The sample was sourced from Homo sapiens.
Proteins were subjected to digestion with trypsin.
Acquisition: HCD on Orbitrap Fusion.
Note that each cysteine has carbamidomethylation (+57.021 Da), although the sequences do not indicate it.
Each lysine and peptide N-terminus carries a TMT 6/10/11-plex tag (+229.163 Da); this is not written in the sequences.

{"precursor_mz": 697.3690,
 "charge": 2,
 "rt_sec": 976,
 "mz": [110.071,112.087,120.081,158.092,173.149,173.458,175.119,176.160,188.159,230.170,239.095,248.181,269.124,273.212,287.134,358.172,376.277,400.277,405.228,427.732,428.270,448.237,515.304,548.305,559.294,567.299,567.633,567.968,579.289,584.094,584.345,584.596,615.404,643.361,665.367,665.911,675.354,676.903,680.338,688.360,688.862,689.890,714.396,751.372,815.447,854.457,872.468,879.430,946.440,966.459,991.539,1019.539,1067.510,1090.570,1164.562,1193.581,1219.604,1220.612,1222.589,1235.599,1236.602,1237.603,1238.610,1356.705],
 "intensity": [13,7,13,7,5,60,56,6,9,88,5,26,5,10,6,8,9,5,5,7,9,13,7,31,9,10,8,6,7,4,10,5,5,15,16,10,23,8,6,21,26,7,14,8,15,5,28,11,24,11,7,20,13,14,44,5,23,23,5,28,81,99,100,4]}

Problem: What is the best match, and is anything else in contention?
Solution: PTSQATGFAER
Assignment confidence: 99%

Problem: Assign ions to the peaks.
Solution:
230.17 → whole tag
175.12 → y1
872.47 → b7
688.86 → p-18^2+ 13C
1220.61 → b10 13C
1219.60 → b10
688.36 → p-18^2+
1019.54 → b8
815.45 → b6
643.36 → b4
714.40 → b5
1090.57 → b9
120.08 → F immonium
1067.51 → y10
879.43 → y8
966.46 → y9
428.27 → b2
358.17 → y3-17
751.37 → y7
515.30 → b3
158.09 → y1-17
579.29 → y5
991.54 → a8
112.09 → R-17 immonium
680.34 → y6
287.13 → y2-17
854.46 → b7-18
400.28 → a2

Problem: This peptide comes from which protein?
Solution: Spermatogenesis-associated protein 31H1 (SPATA31H1, Q68DN1), residues 297 to 307.